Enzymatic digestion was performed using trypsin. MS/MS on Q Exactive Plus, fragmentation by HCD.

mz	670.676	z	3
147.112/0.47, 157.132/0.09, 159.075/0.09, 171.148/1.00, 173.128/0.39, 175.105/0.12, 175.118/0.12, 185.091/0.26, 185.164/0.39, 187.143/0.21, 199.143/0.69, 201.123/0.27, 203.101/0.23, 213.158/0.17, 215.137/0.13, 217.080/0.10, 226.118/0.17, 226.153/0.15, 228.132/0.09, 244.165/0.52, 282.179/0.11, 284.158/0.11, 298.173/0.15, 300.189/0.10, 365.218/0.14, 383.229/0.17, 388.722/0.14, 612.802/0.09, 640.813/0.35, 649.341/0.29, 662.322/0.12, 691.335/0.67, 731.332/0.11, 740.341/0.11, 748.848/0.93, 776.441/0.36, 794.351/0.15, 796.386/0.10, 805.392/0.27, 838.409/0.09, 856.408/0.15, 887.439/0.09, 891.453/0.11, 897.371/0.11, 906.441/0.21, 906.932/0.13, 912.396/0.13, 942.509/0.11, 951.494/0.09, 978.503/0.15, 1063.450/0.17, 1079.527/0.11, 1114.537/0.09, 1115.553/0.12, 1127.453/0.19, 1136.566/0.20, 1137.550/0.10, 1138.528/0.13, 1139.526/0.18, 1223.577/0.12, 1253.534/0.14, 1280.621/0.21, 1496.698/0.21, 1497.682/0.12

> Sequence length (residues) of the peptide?
The peptide is 19 residues long.

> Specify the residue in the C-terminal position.
That is lysine (K).

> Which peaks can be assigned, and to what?
147.112 y1 +K
244.165 y2 +P
776.441 y6
388.722 y6++
891.453 y7 +D
978.503 y8 +S
1136.566 y10 +GT
1280.621 y12 +GS
640.813 y12++
691.335 y13++ +T
1496.698 y14 +D
748.848 y14++
805.392 y15++ +I
906.441 y17++ +TT
199.143 b2 +VV
300.189 b3 +T
226.153 y2-H2O
740.341 y14-NH3++
796.386 y15-H2O++
282.179 b3-H2O
383.229 b4-H2O
171.148 a2
159.075 TG internal
173.128 VT-CO internal
175.105 TT-CO internal
185.091 TT-H2O internal
187.143 TI-CO internal
201.123 VT internal
203.101 TT internal
215.137 TI internal
217.080 DT internal

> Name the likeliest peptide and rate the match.
VVTTIDTGSGTSDVRYNPK (confidence 0.99)

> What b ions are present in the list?
b2 and b3.

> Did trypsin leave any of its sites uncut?
Cleavage was missed after R15, for a total of 1.

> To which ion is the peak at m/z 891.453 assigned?
m/z: 891.453 | Ion: y7 | Description: the last 7 residues (DVRYNPK), charge 1+

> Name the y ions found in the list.
y1, y2, y6, y7, y8, y10, y12, y13, y14, y15 and y17.